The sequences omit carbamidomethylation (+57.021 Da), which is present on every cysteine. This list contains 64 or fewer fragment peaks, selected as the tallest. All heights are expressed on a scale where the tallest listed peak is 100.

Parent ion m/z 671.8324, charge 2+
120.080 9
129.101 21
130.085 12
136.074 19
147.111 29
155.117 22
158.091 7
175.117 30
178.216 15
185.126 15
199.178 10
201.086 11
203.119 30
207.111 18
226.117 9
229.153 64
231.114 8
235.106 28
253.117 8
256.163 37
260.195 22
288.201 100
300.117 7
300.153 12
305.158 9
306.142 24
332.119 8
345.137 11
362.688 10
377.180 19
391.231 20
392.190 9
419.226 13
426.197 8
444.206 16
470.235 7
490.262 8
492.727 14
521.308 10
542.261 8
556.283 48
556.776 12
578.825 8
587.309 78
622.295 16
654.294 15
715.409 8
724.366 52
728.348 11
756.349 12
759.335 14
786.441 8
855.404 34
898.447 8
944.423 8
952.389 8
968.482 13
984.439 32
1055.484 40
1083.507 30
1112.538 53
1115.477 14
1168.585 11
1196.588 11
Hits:
1. VMGSLMHPSDLR (prob. 99%)
Modifications: none; Elemental formula: C56H95N17O17S2; Intensity explained: 38%; Cleavages seen: 9 of 11
What each peak is:
120.080 9 none
129.101 21 none
130.085 12 none
136.074 19 none
147.111 29 none
155.117 22 none
158.091 7 y_1-NH3
175.117 30 y_1
178.216 15 none
185.126 15 none
199.178 10 none
201.086 11 none
203.119 30 a_2
207.111 18 none
226.117 9 none
229.153 64 none
231.114 8 b_2
235.106 28 none
253.117 8 none
256.163 37 none
260.195 22 none
288.201 100 y_2
300.117 7 internal PSD
300.153 12 none
305.158 9 none
306.142 24 none
332.119 8 none
345.137 11 none
362.688 10 y_6++
377.180 19 none
391.231 20 none
392.190 9 none
419.226 13 none
426.197 8 none
444.206 16 none
470.235 7 b_5-H2O
490.262 8 y_4
492.727 14 none
521.308 10 none
542.261 8 none
556.283 48 none
556.776 12 y_10++
578.825 8 none
587.309 78 y_5
622.295 16 y_11++
654.294 15 none
715.409 8 none
724.366 52 y_6
728.348 11 a_7
756.349 12 b_7
759.335 14 none
786.441 8 none
855.404 34 y_7
898.447 8 none
944.423 8 none
952.389 8 none
968.482 13 y_8
984.439 32 none
1055.484 40 none
1083.507 30 none
1112.538 53 y_10
1115.477 14 none
1168.585 11 none
1196.588 11 none

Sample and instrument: The sample was taken from Homo sapiens. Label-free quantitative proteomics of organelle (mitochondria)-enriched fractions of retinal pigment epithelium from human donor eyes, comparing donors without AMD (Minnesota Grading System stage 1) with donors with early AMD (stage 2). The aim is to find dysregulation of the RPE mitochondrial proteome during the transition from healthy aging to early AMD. The sample: material: retinal pigment epithelium, organelle-enriched fraction; clinical group: early AMD (Minnesota Grading System stage 2). Proteins were cut into peptides with trypsin. Instrument = Orbitrap Fusion Lumos.